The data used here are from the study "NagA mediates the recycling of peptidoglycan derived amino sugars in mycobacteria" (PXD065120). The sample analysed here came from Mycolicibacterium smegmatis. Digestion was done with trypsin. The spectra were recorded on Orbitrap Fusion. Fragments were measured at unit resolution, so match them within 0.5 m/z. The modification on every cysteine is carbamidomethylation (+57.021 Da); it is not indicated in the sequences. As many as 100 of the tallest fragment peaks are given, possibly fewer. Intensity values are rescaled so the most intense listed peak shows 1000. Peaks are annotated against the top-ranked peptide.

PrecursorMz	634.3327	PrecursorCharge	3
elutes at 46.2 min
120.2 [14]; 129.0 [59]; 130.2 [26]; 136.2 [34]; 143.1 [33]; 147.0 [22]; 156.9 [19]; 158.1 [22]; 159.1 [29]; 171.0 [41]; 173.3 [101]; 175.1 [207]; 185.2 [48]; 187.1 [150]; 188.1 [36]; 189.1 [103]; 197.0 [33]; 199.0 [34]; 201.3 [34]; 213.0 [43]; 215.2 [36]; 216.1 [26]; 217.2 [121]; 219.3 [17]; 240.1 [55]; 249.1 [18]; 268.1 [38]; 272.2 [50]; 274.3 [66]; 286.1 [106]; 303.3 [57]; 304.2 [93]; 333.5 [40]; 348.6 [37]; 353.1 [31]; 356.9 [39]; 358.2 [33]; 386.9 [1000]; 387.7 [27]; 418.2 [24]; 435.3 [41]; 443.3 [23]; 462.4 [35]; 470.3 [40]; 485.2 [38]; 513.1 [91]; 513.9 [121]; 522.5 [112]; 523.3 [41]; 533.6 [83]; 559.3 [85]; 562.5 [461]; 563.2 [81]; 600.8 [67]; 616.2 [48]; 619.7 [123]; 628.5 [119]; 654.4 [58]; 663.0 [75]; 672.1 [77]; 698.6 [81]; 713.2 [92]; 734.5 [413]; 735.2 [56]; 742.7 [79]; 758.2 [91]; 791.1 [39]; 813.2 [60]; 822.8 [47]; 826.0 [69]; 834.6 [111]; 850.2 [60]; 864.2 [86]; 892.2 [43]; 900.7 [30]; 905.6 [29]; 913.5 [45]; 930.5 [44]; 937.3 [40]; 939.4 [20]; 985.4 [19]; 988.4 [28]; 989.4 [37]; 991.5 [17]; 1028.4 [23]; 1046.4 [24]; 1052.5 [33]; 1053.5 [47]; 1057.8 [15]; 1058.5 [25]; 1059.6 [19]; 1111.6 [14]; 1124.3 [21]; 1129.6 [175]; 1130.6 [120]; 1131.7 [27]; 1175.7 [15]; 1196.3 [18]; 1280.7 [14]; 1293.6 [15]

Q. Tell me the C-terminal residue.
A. Arginine [R].

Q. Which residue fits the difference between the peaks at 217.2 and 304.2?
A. Taking the difference yields 87.0, in agreement with serine (S), residue mass 87.0.

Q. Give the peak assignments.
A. 175.1 y1 +R | 358.2 y6²⁺ | 522.5 y9²⁺ +RDG | 533.6 y15³⁺ | 562.5 y16³⁺ +S | 217.2 b2 +TD | 304.2 b3 +S | 1129.6 b11 | 758.2 b15²⁺ | 864.2 b17²⁺ +VI | 485.2 y4-NH3 | 698.6 y13-H2O²⁺ | 286.1 b3-H2O | 470.3 b5-H2O | 189.1 a2 | 386.9 y7²⁺ or y10³⁺ | 559.3 y5 or b6 | 628.5 precursor-H2O³⁺ | 1130.6 b11 isotope

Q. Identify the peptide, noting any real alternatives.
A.
* TDSIAAALDRDGRGDVIR (99%)

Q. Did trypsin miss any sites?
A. It contains 2, located after R10 and R13.

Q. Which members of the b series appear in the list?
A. b2, b3, b11, b15 and b17.

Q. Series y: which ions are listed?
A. y1, y6, y9, y15 and y16.

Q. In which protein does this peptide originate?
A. Glycerol kinase (glpK, I7GG85), residues 123 to 140.